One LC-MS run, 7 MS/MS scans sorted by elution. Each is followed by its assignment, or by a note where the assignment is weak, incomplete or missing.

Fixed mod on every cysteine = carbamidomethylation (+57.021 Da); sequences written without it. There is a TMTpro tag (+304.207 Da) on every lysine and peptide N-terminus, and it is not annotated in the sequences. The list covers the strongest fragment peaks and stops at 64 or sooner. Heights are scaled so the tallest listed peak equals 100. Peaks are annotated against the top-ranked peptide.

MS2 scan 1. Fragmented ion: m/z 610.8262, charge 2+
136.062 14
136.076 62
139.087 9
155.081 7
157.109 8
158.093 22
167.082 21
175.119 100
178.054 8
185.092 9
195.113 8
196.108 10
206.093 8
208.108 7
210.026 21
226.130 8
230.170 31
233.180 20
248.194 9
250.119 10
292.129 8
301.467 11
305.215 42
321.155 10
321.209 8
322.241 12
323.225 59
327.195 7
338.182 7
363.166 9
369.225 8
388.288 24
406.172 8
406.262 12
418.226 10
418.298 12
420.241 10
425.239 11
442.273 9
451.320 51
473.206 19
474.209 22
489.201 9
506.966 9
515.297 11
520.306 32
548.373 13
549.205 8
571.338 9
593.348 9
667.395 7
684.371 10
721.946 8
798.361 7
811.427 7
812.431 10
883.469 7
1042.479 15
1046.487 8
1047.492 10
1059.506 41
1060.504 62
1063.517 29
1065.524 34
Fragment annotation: 175.119 -> y1 +R, 338.182 -> y2 +Y, 406.262 -> b1 +T, 520.306 -> b2 +N, 811.427 -> b4 +YQ, 157.109 -> y1-H2O, 158.093 -> y1-NH3, 321.155 -> y2-NH3, 363.166 -> int(YQA), 406.172 -> int(NYQ), 136.076 -> immonium Y, 305.215 -> tag ion, 812.431 -> b4+i
Shortlist:
1. TNYQAYR via the M+1 peak - 0.98

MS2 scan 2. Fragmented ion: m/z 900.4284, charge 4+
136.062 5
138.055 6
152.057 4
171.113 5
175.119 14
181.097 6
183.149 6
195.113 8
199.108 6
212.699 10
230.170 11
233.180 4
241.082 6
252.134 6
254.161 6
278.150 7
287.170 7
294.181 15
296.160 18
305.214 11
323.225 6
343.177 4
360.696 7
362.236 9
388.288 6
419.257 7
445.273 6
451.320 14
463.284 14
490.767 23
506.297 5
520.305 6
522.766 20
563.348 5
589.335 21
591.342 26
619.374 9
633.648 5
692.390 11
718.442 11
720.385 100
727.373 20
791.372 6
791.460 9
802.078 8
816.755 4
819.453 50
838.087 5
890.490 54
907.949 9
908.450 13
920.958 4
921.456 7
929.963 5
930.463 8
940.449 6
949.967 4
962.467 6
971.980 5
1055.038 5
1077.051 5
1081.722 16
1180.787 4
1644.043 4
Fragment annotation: 175.119 -> y1 +R, 791.372 -> y7, 522.766 -> y9^2 +PR, 362.236 -> b1 +G, 463.284 -> b2 +T, 591.342 -> b3 +Q, 720.385 -> b4 +E, 819.453 -> b5 +V, 890.490 -> b6 +A, 727.373 -> y7-CH4SO, 490.767 -> y9-CH4SO^2, 445.273 -> b2-H2O, 563.348 -> a3, 692.390 -> a4, 791.460 -> a5, 171.113 -> int(VA), 181.097 -> int(PT-H2O), 195.113 -> int(PP), 199.108 -> int(PT), 254.161 -> int(PR), 305.214 -> tag ion
Shortlist:
1. GTQEVAPPT(+79.97)PLT(+79.97)PTSHTANTSPRPVSGM(+15.99)ER via the M+2 peak - 0.15
2. GTQEVAPPT(+79.97)PLTPTSHTANTS(+79.97)PRPVSGM(+15.99)ER via the M+2 peak - 0.15
3. GTQEVAPPTPLT(+79.97)PTSHTANTS(+79.97)PRPVSGM(+15.99)ER via the M+2 peak - 0.10
4. GTQEVAPPT(+79.97)PLTPTS(+79.97)HTANTSPRPVSGM(+15.99)ER via the M+2 peak - 0.05
5. none of these - 0.55
These differ only in where the modification sits.

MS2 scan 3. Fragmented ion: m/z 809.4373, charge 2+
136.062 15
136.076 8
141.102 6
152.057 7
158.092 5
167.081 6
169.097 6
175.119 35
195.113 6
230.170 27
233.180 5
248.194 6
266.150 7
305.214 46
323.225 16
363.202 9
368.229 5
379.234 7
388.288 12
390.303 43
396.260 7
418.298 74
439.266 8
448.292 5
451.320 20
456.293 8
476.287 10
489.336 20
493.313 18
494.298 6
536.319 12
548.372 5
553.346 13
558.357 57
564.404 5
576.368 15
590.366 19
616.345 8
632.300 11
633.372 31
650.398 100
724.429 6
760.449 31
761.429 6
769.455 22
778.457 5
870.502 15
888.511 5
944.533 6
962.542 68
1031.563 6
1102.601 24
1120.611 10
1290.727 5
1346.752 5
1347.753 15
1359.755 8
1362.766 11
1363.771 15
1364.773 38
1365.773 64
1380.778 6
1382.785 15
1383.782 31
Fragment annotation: 175.119 -> y1 +R, 456.293 -> y4 +PAL, 553.346 -> y5 +P, 650.398 -> y6 +P, 778.457 -> y7 +Q, 962.542 -> y9 +PS, 418.298 -> b1 +I, 489.336 -> b2 +A, 158.092 -> y1-NH3, 439.266 -> y4-NH3, 536.319 -> y5-NH3, 633.372 -> y6-NH3, 761.429 -> y7-NH3, 944.533 -> y9-H2O, 1031.563 -> y10-H3PO4, 1102.601 -> y11-H3PO4, 558.357 -> b3-H3PO4, 870.502 -> b6-H3PO4, 390.303 -> a1, 760.449 -> p-H3PO4^2, 141.102 -> int(PA-CO), 169.097 -> int(PA), 195.113 -> int(PP), 266.150 -> int(PPA), 363.202 -> int(PPPA), 379.234 -> int(PPAL), 476.287 -> int(PPPAL), 305.214 -> tag ion
Shortlist:
1. IAS(+79.97)PSQPPPALR - 0.95

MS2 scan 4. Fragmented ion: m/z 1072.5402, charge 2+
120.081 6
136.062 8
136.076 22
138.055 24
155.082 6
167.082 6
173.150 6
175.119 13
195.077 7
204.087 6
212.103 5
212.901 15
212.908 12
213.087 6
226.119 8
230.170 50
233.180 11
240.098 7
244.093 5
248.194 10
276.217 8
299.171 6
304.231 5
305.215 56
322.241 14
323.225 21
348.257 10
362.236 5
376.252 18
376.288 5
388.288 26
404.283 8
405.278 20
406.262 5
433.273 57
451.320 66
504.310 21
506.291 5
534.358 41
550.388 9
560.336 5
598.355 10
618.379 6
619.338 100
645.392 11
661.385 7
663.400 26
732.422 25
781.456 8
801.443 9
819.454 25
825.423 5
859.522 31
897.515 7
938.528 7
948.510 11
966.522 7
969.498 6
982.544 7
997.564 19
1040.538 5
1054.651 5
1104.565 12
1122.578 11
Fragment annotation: 451.320 -> y1 +K, 598.355 -> y2 +M(+15.99), 433.273 -> b1 +Q, 504.310 -> b2 +A, 619.338 -> b3 +D, 732.422 -> b4 +L, 819.454 -> b5 +S, 966.522 -> b6 +F, 534.358 -> y2-CH4SO, 663.400 -> y3-CH4SO, 859.522 -> y5-CH4SO, 801.443 -> b5-H2O, 948.510 -> b6-H2O, 1122.578 -> b8-H3PO4, 405.278 -> a1, 938.528 -> a6, 120.081 -> immonium F, 305.215 -> tag ion
Shortlist:
1. QADLSFSS(+79.97)PVEM(+15.99)K via the M+1 peak - 0.80
2. QADLSFS(+79.97)SPVEM(+15.99)K via the M+1 peak - 0.15
These differ only in where the modification sits.

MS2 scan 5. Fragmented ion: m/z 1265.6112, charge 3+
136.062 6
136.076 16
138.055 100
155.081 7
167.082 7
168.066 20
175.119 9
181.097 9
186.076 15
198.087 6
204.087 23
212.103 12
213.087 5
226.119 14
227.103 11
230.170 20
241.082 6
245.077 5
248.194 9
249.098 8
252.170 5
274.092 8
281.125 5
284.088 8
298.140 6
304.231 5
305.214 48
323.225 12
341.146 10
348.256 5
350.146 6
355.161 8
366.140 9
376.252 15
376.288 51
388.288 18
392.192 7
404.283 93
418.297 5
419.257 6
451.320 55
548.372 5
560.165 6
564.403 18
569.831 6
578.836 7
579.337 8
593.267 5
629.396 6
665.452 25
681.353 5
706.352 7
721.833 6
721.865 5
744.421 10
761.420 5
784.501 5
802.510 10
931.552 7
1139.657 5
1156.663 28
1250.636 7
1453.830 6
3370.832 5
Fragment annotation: 451.320 -> y1 +K, 564.403 -> y2 +L, 665.452 -> y3 +T, 802.510 -> y4 +H, 931.552 -> y5 +E, 1156.663 -> y7 +PQ, 578.836 -> y7^2, 1453.830 -> y10 +PTV, 404.283 -> b1 +V, 629.396 -> b3 +PQ, 744.421 -> b4 +D, 784.501 -> y4-H2O, 569.831 -> y7-H2O^2, 376.288 -> a1, 226.119 -> int(AGP), 298.140 -> int(PEA), 341.146 -> int(PQD), 355.161 -> int(QEP), 593.267 -> int(PQEHT), 706.352 -> int(PQEHTL), 305.214 -> tag ion, 579.337 -> y7^2+i
Shortlist:
1. VPQDMAGPEALS(+79.97)PN(+0.98)MCQEPTVPQEHTLK via the M+1 peak - 0.60
2. VPQDMAGPEALS(+79.97)PNMCQ(+0.98)EPTVPQEHTLK via the M+1 peak - 0.20
3. VPQDMAGPEALS(+79.97)PNMCQEPTVPQEHTLK via the M+2 peak - 0.05
A deamidated peptide is hard to tell from a heavier isotope of the unmodified one.

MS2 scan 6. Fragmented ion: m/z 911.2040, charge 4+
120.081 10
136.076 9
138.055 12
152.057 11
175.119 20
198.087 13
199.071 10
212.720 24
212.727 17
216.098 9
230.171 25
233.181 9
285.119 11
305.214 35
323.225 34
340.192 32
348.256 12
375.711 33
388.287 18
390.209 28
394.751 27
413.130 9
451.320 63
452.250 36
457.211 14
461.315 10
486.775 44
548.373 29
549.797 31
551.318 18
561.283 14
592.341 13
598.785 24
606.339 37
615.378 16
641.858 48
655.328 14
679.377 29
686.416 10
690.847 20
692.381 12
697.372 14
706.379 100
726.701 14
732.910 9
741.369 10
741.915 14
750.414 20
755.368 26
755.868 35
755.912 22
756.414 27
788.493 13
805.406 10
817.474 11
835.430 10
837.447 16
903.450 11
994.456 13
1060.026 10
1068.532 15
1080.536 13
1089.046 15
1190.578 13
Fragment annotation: 175.119 -> y1 +R, 390.209 -> y3 +QS, 994.456 -> y9, 1190.578 -> y11 +PV, 452.250 -> b1 +M(+15.99), 551.318 -> b2 +V, 679.377 -> b3 +Q, 750.414 -> b4 +A, 837.447 -> b5 +S, 1089.046 -> y20-H3PO4^2, 615.378 -> b3-CH4SO, 686.416 -> b4-CH4SO, 120.081 -> immonium F, 305.214 -> tag ion
Shortlist:
1. M(+15.99)VQASSQSLLPPAQDRPRS(+79.97)PVPSAFSDQSR via the M+2 peak - 0.50
2. M(+15.99)VQASS(+79.97)QSLLPPAQDRPRSPVPSAFSDQSR via the M+2 peak - 0.25
3. M(+15.99)VQASSQS(+79.97)LLPPAQDRPRSPVPSAFSDQSR via the M+2 peak - 0.10
4. none of these - 0.15
These differ only in where the modification sits.

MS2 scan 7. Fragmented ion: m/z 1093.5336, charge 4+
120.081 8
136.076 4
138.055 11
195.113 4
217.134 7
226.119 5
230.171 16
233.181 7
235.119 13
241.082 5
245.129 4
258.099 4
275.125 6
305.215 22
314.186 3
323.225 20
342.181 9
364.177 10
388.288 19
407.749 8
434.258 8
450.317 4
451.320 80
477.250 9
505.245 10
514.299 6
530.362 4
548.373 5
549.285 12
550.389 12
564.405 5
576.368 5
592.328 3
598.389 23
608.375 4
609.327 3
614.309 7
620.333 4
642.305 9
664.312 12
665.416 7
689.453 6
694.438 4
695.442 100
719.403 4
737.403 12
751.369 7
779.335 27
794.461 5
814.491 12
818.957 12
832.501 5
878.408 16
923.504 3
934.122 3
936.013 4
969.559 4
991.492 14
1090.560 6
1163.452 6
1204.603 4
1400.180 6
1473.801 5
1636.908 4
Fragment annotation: 451.320 -> y1 +K, 598.389 -> y2 +F, 695.442 -> y3 +P, 832.501 -> y4 +H, 969.559 -> y5 +H, 1473.801 -> y9, 737.403 -> y9^2, 434.258 -> b1 +E, 549.285 -> b2 +D, 664.312 -> b3 +D, 779.335 -> b4 +D, 878.408 -> b5 +V, 991.492 -> b6 +I, 1090.560 -> b7 +V, 1204.603 -> b8 +N, 1636.908 -> b9 +K, 818.957 -> b9^2, 936.013 -> b11^2 +PH, 751.369 -> b14^3 +VS(+79.97)D, 814.491 -> y4-H2O, 1400.180 -> b19-H3PO4^2, 195.113 -> int(PP), 217.134 -> int(PF-CO), 235.119 -> int(PH), 245.129 -> int(PF), 275.125 -> int(HH), 342.181 -> int(PPF), 505.245 -> int(PPFY), 530.362 -> int(KP), 642.305 -> int(PPFYH), 120.081 -> immonium F, 136.076 -> immonium Y, 305.215 -> tag ion
Shortlist:
1. EDDDVIVNKPHVS(+79.97)DEEEEEPPFYHHPFK via the M+1 peak - 0.99

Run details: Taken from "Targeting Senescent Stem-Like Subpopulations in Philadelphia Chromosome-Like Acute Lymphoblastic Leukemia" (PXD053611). Origin (species): Mus musculus. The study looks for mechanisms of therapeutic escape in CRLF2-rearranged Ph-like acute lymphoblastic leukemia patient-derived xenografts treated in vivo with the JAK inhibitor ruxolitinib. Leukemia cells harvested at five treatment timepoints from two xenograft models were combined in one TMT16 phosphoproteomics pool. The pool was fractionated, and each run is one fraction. Cells were lysed, digested, desalted and labelled with TMT16, then pooled. The pool was separated by high-pH HPLC into 40 fractions concatenated to 20. Phosphopeptides were enriched with TiO2 and analysed on a Q Exactive HF. Sample details: run type: fraction series; material: leukemia cells from xenograft; health: CRLF2-rearranged Ph-like B-cell acute lymphoblastic leukemia; treatment: ruxolitinib in vivo; extract: TiO2 phosphopeptide enrichment; mixed channels: ruxolitinib 0, 3, 7, 28, 56 days in two xenograft models; fraction: 16. The digesting enzyme was trypsin. Fragmentation by HCD; spectra measured on Q Exactive HF.